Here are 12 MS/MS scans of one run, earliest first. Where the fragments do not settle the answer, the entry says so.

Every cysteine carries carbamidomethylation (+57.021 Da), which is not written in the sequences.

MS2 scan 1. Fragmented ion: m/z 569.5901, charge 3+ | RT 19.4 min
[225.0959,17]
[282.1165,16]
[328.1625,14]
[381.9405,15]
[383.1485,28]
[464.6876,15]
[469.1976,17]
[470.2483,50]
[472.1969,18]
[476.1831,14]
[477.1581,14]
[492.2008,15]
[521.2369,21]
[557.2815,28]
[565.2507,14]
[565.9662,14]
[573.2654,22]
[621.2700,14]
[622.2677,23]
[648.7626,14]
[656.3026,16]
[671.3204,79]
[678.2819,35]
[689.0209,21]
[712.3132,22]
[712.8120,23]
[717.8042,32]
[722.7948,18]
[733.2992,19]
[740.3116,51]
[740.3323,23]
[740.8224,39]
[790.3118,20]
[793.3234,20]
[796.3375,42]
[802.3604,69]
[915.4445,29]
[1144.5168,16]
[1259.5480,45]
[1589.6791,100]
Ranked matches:
- VQGYDDNLMNSHGTR, probability 0.99
Assigned peaks: 470.2483 (y4); 557.2815 (y5 +S); 671.3204 (y6 +N); 802.3604 (y7 +M); 915.4445 (y8 +L); 1144.5168 (y10 +DN); 1259.5480 (y11 +D); 740.3116 (y13++ +GY); 678.2819 (b6); 621.2700 (y11-H2O++); 1589.6791 (y14-H2O)

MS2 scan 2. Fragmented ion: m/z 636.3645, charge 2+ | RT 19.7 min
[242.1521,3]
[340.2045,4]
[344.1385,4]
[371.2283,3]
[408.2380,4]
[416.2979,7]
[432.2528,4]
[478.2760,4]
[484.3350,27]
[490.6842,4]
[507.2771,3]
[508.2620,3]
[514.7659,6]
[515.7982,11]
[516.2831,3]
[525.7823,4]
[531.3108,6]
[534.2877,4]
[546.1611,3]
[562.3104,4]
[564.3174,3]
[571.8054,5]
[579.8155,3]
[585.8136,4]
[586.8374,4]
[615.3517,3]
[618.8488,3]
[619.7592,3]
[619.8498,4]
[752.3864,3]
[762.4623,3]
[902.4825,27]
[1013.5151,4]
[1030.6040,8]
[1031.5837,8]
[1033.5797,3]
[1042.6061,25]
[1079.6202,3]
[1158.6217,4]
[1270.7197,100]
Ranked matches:
- IQKLEEDGVIK, probability 0.90
Assigned peaks: 531.3108 (y5); 902.4825 (y8 +LEE); 515.7982 (y9++ +K); 1158.6217 (y10 +Q); 579.8155 (y10++); 242.1521 (b2 +IQ); 507.2771 (y9-NH3++)

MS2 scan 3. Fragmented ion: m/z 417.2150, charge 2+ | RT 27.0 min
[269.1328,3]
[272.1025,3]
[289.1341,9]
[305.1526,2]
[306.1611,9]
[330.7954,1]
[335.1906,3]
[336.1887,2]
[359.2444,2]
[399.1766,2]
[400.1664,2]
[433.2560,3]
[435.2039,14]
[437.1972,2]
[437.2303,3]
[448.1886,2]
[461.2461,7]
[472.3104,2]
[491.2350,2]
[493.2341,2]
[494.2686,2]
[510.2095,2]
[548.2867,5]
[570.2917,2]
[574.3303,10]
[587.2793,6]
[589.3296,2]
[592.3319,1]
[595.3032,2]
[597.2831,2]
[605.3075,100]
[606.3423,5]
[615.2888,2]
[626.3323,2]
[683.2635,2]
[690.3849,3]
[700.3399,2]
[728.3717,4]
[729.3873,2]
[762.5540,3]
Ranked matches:
- DIGIEMR, probability 0.98
Assigned peaks: 306.1611 (y2 +MR); 435.2039 (y3 +E); 548.2867 (y4 +I); 605.3075 (y5 +G); 289.1341 (y2-NH3)

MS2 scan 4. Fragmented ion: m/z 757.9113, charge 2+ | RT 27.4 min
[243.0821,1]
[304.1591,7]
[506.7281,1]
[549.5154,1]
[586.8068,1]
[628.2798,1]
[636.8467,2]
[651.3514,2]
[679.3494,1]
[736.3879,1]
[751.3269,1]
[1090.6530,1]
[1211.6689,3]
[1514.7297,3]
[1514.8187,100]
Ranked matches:
- IATARDELIIDER, probability 0.60
Assigned peaks: 304.1591 (y2 +ER); 1211.6689 (b11); 1514.8187 (precursor)

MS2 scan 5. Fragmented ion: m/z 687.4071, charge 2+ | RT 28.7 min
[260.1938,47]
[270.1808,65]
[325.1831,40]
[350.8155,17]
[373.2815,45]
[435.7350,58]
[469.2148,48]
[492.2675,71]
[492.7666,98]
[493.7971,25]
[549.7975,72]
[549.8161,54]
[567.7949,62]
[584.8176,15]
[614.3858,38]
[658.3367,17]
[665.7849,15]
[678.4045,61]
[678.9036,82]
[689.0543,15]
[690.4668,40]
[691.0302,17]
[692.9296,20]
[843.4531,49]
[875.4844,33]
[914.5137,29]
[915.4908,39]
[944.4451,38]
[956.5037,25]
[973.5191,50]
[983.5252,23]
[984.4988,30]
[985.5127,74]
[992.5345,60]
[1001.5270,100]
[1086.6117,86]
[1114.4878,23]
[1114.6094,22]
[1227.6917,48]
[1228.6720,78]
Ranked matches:
- RILTETEASLIK, probability 0.90
Assigned peaks: 260.1938 (y2 +IK); 373.2815 (y3 +L); 843.4531 (b7); 1001.5270 (b9 +AS); 1114.6094 (b10 +L); 1227.6917 (b11 +I); 973.5191 (y9-H2O); 1086.6117 (y10-H2O); 983.5252 (b9-H2O); 984.4988 (b9-NH3); 492.2675 (b9-H2O++); 678.4045 (precursor-H2O++); 678.9036 (precursor-H2O++ iso1)

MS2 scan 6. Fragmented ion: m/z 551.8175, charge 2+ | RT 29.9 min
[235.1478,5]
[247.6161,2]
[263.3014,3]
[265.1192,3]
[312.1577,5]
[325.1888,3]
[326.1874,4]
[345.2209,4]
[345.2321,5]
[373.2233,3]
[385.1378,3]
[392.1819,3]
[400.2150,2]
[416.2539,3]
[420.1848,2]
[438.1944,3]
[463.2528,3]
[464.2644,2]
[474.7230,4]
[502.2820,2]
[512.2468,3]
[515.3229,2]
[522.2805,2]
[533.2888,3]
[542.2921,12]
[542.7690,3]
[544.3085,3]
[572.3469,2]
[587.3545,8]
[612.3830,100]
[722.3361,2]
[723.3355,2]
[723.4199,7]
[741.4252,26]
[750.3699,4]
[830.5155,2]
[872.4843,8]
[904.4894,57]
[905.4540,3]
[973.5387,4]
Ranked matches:
- VVYEPVQLR, probability 0.99
Assigned peaks: 612.3830 (y5); 741.4252 (y6 +E); 904.4894 (y7 +Y); 502.2820 (y8++ +V); 723.4199 (y6-H2O); 325.1888 (internal-PVQ); 392.1819 (internal-VYE)

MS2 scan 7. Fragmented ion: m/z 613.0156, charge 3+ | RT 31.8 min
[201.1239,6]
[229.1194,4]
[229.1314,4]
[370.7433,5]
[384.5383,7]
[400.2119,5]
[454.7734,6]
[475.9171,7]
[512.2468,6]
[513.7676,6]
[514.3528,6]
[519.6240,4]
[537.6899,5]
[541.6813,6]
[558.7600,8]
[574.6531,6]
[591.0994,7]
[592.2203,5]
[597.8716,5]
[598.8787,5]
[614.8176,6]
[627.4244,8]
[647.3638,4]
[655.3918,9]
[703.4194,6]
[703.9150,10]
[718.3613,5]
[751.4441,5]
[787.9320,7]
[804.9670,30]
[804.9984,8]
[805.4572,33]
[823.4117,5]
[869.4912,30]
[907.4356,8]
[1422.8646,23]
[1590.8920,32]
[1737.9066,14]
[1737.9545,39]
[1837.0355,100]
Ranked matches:
- VEADIDRLNANLKPLR, probability 0.90
Assigned peaks: 370.7433 (y6++); 597.8716 (y10++); 655.3918 (y11++ +D); 1422.8646 (y12 +I); 804.9670 (y14++ +AD); 1737.9545 (y15 +E); 869.4912 (y15++); 229.1194 (b2 +VE); 513.7676 (b9++); 454.7734 (y8-NH3++); 703.4194 (y12-NH3++); 1590.8920 (y14-H2O); 201.1239 (a2); 1837.0355 (precursor); 703.9150 (y12-NH3++ iso1)

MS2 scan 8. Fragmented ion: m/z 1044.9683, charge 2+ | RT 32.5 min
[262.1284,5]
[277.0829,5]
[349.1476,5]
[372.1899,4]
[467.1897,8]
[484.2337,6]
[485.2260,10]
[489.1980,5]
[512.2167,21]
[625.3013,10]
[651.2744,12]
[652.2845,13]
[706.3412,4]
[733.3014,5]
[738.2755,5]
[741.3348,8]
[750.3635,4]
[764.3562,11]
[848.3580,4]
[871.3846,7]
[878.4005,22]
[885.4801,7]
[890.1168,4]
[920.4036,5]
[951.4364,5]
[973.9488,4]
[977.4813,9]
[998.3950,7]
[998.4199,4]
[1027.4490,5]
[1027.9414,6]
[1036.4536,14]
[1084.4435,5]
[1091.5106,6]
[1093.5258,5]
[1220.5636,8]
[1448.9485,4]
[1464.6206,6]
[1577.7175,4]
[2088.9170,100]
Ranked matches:
- SFNYIDEENVNINM[+15.9949]ENK, probability 0.99
Assigned peaks: 651.2744 (y5); 764.3562 (y6 +I); 878.4005 (y7 +N); 977.4813 (y8 +V); 1091.5106 (y9 +N); 1220.5636 (y10 +E); 1464.6206 (y12 +DE); 1577.7175 (y13 +I); 349.1476 (b3 +SFN); 512.2167 (b4 +Y); 625.3013 (b5 +I); 998.4199 (b8 +DEE); 372.1899 (y3-H2O); 1036.4536 (precursor-NH3++); 2088.9170 (precursor)

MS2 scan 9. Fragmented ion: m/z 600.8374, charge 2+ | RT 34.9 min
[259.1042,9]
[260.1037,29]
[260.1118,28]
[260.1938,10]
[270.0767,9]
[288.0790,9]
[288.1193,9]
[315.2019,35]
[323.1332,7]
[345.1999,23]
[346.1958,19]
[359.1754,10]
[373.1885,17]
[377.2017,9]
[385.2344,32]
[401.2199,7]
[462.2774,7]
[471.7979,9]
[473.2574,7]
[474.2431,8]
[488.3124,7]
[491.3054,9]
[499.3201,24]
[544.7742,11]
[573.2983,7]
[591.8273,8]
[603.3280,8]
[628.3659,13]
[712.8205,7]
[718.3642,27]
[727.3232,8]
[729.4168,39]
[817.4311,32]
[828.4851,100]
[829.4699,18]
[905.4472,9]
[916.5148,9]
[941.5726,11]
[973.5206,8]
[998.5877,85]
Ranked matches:
- AMGLVTEIAPAK, probability 0.99
Assigned peaks: 315.2019 (y3 +PAK); 499.3201 (y5 +IA); 628.3659 (y6 +E); 729.4168 (y7 +T); 828.4851 (y8 +V); 941.5726 (y9 +L); 998.5877 (y10 +G); 260.1037 (b3 +AMG); 373.1885 (b4 +L); 573.2983 (b6 +VT); 462.2774 (y9-H2O++); 591.8273 (precursor-H2O++); 401.2199 (internal-MGLV)

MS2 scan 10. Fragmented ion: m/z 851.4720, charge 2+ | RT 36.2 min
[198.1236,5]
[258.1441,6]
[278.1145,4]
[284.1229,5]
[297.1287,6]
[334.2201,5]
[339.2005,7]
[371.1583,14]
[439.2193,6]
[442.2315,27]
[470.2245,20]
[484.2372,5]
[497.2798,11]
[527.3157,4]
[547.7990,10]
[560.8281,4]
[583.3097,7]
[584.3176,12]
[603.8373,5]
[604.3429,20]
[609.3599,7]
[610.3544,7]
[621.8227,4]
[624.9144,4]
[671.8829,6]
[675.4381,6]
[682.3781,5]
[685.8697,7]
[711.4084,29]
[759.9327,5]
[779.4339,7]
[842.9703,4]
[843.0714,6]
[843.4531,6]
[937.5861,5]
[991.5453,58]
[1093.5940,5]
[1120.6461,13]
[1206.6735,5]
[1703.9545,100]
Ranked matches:
- SPEGVLKPGDIIYVSK, probability 0.90
Assigned peaks: 609.3599 (y5); 991.5453 (y9); 371.1583 (b4); 470.2245 (b5 +V); 583.3097 (b6 +L); 711.4084 (b7 +K); 1093.5940 (b11); 1206.6735 (b12 +I); 603.8373 (b12++); 442.2315 (a5); 842.9703 (precursor-NH3++); 284.1229 (internal-PEG)

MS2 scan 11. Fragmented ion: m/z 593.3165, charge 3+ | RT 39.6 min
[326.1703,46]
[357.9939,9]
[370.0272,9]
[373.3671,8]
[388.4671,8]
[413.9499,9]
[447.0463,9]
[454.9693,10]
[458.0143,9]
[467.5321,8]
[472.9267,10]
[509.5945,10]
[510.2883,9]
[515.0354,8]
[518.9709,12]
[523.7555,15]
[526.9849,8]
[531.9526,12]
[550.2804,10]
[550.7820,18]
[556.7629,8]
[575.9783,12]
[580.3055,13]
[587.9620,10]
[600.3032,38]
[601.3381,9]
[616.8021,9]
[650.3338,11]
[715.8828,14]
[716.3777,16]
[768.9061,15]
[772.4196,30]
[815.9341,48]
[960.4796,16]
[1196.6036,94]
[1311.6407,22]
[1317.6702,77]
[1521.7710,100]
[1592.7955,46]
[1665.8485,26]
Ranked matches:
- FSLLSALSTQNDKPEK, probability 0.90
Assigned peaks: 523.7555 (y9++); 580.3055 (y10++ +L); 1317.6702 (y12 +SA); 715.8828 (y13++ +L); 772.4196 (y14++ +L); 815.9341 (y15++ +S); 650.3338 (y12-H2O++); 601.3381 (b6-H2O); 716.3777 (y13++ iso1)

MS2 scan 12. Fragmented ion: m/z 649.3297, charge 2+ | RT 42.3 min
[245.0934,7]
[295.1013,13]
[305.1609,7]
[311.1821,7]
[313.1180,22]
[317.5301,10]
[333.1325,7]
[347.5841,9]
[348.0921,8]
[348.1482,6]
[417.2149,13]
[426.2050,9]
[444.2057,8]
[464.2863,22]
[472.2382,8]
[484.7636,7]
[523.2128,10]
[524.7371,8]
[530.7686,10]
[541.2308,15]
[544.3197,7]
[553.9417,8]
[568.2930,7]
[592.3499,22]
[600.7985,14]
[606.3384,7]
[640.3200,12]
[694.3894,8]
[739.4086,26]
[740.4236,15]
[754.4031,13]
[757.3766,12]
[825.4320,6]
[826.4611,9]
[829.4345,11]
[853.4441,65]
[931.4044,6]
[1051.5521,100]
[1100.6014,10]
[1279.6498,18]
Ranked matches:
- VM[+15.9949]PEAFAEFLK, probability 0.60
- GGTDLNFGAFGLK isolated at M+1, probability 0.20
Assigned peaks (top candidate): 754.4031 (y6); 1051.5521 (y9 +PEA); 640.3200 (precursor-H2O++)

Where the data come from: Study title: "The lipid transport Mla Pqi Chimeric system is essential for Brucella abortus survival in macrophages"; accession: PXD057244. The material is from Brucella abortus. Cells lysed with DDM buffer and sonicated; avidin blocking; MpcA-StrepTag affinity purification on MagStrep XT beads; FASP tryptic digestion; LC-MS/MS on a timsTOF Pro. Sample details: material: cell lysate; extract: Strep-tag affinity pull-down of MpcA (MagStrep XT beads). The proteins underwent trypsin digestion. Instrument of acquisition: timsTOF Pro.